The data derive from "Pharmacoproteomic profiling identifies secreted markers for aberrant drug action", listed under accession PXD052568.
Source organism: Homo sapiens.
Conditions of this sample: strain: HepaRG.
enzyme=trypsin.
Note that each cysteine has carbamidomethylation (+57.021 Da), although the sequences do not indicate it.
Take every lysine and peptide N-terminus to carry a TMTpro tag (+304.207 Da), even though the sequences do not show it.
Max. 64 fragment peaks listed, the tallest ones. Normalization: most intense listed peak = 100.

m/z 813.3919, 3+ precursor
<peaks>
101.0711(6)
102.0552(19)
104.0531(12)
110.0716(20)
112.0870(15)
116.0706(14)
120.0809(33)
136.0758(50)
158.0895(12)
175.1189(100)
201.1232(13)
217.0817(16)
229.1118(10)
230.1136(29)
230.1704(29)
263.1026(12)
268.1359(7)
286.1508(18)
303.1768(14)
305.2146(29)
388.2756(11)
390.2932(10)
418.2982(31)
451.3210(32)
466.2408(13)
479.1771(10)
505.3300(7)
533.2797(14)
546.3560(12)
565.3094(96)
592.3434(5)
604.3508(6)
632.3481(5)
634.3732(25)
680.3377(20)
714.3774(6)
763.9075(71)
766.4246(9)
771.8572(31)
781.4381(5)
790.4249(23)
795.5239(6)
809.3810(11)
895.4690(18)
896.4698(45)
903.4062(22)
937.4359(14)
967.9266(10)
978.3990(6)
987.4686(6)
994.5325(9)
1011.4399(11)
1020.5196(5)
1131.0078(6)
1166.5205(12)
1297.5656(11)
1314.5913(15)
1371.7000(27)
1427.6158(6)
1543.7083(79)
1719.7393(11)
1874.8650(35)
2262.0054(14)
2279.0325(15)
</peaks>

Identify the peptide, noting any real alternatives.
LSEFDVEMSMREDVYQR
ID confidence: 0.99

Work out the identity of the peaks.
101.0711 is immonium Q | 102.0552 is immonium E | 104.0531 is immonium M | 112.0870 is immonium R-NH3 | 120.0809 is immonium F | 136.0758 is immonium Y | 175.1189 is y1+ | 217.0817 is internal SE | 263.1026 is internal FD | 286.1508 is y2-NH3+ | 303.1768 is y2+ | 305.2146 is intact tag | 418.2982 is b1+ | 466.2408 is y3+ | 479.1771 is internal SEFD | 505.3300 is b2+ | 565.3094 is y4+ | 634.3732 is b3+ | 680.3377 is y5+ | 771.8572 is y12++ | 781.4381 is b4+ | 809.3810 is y6+ | 896.4698 is b5+ | 937.4359 is b13++ | 1166.5205 is y9-NH3+ | 1297.5656 is y10-NH3+ | 1314.5913 is y10+

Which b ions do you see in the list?
b1, b2, b3, b4, b5 and b13.

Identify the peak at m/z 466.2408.
mz=466.2408; ion=y3+; description=the last 3 residues (YQR), charge 1+

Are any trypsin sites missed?
Missed sites: 1, after R11.

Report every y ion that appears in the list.
y1, y2, y3, y4, y5, y6, y10 and y12.